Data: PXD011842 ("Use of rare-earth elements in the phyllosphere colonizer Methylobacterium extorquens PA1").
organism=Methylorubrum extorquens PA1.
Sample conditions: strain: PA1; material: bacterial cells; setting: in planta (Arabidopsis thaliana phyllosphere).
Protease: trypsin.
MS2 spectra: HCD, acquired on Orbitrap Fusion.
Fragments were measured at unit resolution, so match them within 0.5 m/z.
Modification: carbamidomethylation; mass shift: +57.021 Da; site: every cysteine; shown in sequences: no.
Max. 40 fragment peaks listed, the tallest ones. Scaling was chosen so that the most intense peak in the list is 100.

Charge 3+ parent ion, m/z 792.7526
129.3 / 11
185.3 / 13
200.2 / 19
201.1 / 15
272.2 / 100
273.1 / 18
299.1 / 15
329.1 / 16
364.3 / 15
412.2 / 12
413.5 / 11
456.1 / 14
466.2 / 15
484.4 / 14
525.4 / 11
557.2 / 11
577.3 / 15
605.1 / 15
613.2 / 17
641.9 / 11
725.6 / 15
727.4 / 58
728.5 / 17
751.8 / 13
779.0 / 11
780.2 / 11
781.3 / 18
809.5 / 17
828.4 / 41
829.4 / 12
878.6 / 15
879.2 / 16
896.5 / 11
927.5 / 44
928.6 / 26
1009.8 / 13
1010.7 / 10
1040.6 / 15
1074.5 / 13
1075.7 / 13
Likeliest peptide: ALLGEEPVSIQAQIVTPENDPR
Probability: 99%
Mods: none
Calculated mass: 2375.2333 Da
Bonds covered: 9 of 21
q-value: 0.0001
Measured neutral mass: 2375.236 Da
Explained peaks:
y2: 272.2
y6: 727.4
y8: 927.5
y7: 828.4
y8 M+1: 928.6
b8: 809.5
y6 M+1: 728.5
b5-H2O: 466.2
y9: 1040.6
b9-H2O: 878.6
b14(2+): 725.6
y6(2+): 364.3
b12(2+): 605.1
b5: 484.4
y7 M+1: 829.4
b9: 896.5